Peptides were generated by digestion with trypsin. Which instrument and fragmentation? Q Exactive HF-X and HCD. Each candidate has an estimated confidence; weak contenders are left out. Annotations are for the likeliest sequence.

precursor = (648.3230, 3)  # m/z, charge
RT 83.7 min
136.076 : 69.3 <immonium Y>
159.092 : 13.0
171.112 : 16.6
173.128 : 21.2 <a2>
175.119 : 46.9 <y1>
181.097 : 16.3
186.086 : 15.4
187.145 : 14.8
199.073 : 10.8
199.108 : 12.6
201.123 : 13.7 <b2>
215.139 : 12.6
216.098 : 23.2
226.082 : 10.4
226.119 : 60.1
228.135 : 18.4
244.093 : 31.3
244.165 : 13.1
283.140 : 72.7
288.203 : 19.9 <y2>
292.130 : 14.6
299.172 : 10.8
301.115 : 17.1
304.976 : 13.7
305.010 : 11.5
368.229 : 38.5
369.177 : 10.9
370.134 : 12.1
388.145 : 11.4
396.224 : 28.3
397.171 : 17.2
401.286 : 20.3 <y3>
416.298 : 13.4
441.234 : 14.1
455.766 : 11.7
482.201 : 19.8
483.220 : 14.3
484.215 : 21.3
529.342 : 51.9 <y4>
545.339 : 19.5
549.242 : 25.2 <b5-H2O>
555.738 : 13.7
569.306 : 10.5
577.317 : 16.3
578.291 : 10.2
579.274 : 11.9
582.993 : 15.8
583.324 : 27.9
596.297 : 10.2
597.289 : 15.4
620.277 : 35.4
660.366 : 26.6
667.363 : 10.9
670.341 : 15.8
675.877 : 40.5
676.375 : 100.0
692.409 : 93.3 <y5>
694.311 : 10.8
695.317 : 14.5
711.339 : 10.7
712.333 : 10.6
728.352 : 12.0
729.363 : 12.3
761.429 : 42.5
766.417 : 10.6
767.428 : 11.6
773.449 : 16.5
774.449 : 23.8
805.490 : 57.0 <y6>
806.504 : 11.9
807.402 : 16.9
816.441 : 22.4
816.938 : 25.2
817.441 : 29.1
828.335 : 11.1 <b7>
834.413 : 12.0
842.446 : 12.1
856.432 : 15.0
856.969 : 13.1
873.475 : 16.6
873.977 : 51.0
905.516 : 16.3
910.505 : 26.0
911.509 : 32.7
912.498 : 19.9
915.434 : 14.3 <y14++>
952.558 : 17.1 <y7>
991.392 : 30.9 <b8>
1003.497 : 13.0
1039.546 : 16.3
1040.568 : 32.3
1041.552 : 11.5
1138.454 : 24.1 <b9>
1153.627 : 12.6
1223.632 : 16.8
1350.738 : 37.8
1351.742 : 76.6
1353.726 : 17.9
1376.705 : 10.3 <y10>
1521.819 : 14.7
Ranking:
  LSNDHTC[Carbamidomethyl]YFLYQILR - 99%
Mods: carbamidomethylation on C7 | Theoretical neutral mass: 1941.9407 Da | Precursor mass error: +3.3 ppm | Explained intensity: 23% | Bond coverage: 11 of 14 | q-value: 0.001 | Precursor neutral mass: 1941.947 Da